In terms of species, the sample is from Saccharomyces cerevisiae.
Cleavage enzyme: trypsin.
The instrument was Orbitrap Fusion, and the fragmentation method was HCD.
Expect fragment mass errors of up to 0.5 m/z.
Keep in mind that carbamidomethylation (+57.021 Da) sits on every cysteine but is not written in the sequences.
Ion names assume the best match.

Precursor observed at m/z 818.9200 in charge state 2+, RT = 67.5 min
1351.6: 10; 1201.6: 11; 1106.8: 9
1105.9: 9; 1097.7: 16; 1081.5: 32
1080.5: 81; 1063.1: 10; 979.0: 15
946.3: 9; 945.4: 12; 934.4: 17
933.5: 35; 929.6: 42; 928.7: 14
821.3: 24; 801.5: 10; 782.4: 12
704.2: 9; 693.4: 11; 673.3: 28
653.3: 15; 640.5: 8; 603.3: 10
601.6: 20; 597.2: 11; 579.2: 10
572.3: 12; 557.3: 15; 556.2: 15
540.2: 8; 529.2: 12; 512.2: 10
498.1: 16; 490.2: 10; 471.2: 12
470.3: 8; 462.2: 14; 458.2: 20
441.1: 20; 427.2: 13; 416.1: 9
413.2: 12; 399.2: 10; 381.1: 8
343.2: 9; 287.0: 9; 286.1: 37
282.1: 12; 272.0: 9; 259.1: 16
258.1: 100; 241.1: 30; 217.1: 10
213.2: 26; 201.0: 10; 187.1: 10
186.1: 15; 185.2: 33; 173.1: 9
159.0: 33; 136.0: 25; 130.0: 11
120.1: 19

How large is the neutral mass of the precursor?
1635.825 Da, i.e. (m/z − 1.00728) × 2.

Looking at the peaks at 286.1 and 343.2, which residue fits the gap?
Gap: 57.1 | Match: glycine (G) | Residue mass: 57.0

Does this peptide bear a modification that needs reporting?
Yes. To report: a heavy SILAC label on R14.

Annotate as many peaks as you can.
185.2: y1 +R[+10.0083]
471.2: y4 +ATN
572.3: y5 +T
673.3: y6 +T
933.5: y8 +IF
1080.5: y9 +F
1351.6: y12 +GDV
286.1: b2 +WV
343.2: b3 +G
458.2: b4 +D
557.3: b5 +V
704.2: b6 +F
282.1: y2-NH3
258.1: a2
529.2: a5
120.1: imm. F
934.4: y8 13C
1081.5: y9 13C

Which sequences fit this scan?
WVGDVFIFTTATNR[+10.0083] (near certain)

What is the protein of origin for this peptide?
Coatomer subunit beta' (SEC27, P41811), residues 541 to 554.

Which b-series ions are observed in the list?
b2, b3, b4, b5 and b6.

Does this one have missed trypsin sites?
None were missed.

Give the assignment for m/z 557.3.
m/z 557.3 is identified as b5, representing the first 5 residues (WVGDV), charge 1+.